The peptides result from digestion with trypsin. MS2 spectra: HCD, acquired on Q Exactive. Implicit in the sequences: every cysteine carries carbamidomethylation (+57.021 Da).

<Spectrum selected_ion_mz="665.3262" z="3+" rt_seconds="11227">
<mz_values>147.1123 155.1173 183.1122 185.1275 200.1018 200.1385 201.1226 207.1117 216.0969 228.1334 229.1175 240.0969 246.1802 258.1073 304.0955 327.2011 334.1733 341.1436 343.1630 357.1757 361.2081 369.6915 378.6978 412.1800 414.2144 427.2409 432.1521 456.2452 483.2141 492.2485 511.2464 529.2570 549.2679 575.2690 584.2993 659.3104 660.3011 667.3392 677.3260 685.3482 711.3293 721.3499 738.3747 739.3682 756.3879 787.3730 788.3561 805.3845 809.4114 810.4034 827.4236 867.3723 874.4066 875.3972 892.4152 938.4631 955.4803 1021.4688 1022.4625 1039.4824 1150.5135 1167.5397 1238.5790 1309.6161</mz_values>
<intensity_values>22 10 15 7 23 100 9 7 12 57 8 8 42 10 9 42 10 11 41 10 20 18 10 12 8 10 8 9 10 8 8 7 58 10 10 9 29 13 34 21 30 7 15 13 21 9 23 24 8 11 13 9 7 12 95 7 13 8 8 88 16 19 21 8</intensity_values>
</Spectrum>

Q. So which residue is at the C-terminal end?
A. Lysine (K)

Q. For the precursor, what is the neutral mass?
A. Using (m/z − 1.00728) × 3, the mass is 1992.957 Da.

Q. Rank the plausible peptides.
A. NLVEQTAAQFSQQGMDVK
Probability correct: 0.99

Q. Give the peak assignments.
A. 200.14 (a2), 892.42 (y8), 1039.48 (y9), 549.27 (y5), 228.13 (b2), 327.20 (b3), 246.18 (y2), 677.33 (y6), 660.30 (y6-NH3), 805.38 (y7), 200.10 (internal-AQ), 788.36 (y7-NH3), 147.11 (y1), 1238.58 (y11), 756.39 (b7), 685.35 (b6), 361.21 (y3), 1167.54 (y10), 1150.51 (y10-NH3), 738.37 (b7-H2O), 667.34 (b6-H2O), 955.48 (b9), 827.42 (b8), 875.40 (y8-NH3), 216.10 (internal-SQ), 810.40 (b8-NH3), 357.18 (internal-VEQ), 575.27 (y10-H2O++), 258.11 (internal-EQ), 584.30 (b5), 304.10 (internal-GMD), 787.37 (y7-H2O), 456.25 (b4), 201.12 (internal-VE-CO), 809.41 (b8-H2O), 229.12 (internal-VE), 1022.46 (y9-NH3), 492.25 (y4), 432.15 (internal-QGMD), 1021.47 (y9-H2O), 240.10 (internal-EQ-H2O), 1309.62 (y12), 874.41 (y8-H2O), 938.46 (b9-NH3)